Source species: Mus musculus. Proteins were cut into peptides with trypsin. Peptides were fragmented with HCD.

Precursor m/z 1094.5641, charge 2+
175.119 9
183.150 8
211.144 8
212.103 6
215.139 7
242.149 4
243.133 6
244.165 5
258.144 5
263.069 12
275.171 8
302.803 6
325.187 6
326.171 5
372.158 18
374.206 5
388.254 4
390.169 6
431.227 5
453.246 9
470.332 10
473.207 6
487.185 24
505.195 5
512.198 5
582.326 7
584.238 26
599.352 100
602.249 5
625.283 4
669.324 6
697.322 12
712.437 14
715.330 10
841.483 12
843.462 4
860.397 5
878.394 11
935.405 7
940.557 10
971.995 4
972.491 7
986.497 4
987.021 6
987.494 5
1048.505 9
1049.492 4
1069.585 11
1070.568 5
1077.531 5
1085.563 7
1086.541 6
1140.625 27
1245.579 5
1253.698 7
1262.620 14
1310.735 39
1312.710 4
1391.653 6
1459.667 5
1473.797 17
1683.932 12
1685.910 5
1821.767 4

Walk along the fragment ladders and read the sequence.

Precursor m/z 1094.5641, charge 2+, neutral mass 2187.114 Da.

y ions read from the C-terminal end; the starting point is water plus a proton (19.018):
y2 275.171: +256.153 = a gap that could be K + Q
y3 388.254: +113.083 = L/I
y5 599.352: +211.098 = a gap that could be N + P
y6 712.437: +113.085 = L/I
y7 841.483: +129.046 = E
y8 940.557: +99.074 = V
y9 1069.585: +129.028 = E
y10 1140.625: +71.040 = A
y11 1253.698: +113.073 = L/I
y12 1310.735: +57.037 = G
y13 1473.797: +163.062 = Y
y15 1683.932: +210.135 = a gap that could be L/I + P
What is left from the last y ion to MH+: 504.19 = a gap of unknown composition

From the N-terminus, the b series, with one proton (1.007) as its origin:
b2 243.133: +242.126 = a gap that could be E + L/I, or K + N
b3 390.169: +147.036 = M(+15.99)
b4 505.195: +115.026 = D
b5 602.249: +97.054 = P
b6 715.330: +113.081 = L/I
b7 878.394: +163.064 = Y
b8 935.405: +57.011 = G
b9 1048.505: +113.100 = L/I

Result: (242.126 Da)M[Oxidation]DPLYGLAEVEL(211.098 Da)L(256.153 Da), incomplete where a mass is shown. L stands for leucine or isoleucine, which have the same mass.

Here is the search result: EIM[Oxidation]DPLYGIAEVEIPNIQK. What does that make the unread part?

242.126 Da is EI, whose residues add up to 242.127.
211.098 Da is PN, whose residues add up to 211.096.
256.153 Da is QK, whose residues add up to 256.154.
Its calculated mass is 2187.113 Da, and the precursor gives 2187.114.

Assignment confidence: 0.99
Peak labels: y_2 at 275.171, y_3 at 388.254, y_5 at 599.352, y_6 at 712.437, y_7 at 841.483, y_8 at 940.557, y_9 at 1069.585, y_10 at 1140.625, y_11 at 1253.698, y_12 at 1310.735, y_13 at 1473.797, y_15 at 1683.932, b_2 at 243.133, b_3 at 390.169, b_4 at 505.195, b_5 at 602.249, b_6 at 715.330, b_7 at 878.394, b_8 at 935.405, b_9 at 1048.505, y_2-NH3 at 258.144, y_5-NH3 at 582.326, b_3-CH4SO at 326.171, b_3-H2O at 372.158, b_4-H2O at 487.185, b_5-H2O at 584.238, b_6-H2O at 697.322, b_7-H2O at 860.397, a_2 at 215.139, precursor-H2O²⁺ at 1085.563, int PL-CO at 183.150, int PL at 211.144, int PN at 212.103, int IQ at 242.149, int M[Oxidation]D at 263.069, int IPN at 325.187, int PLY at 374.206, int PLYG at 431.227, int PNIQ at 453.246, int IM[Oxidation]DP at 473.207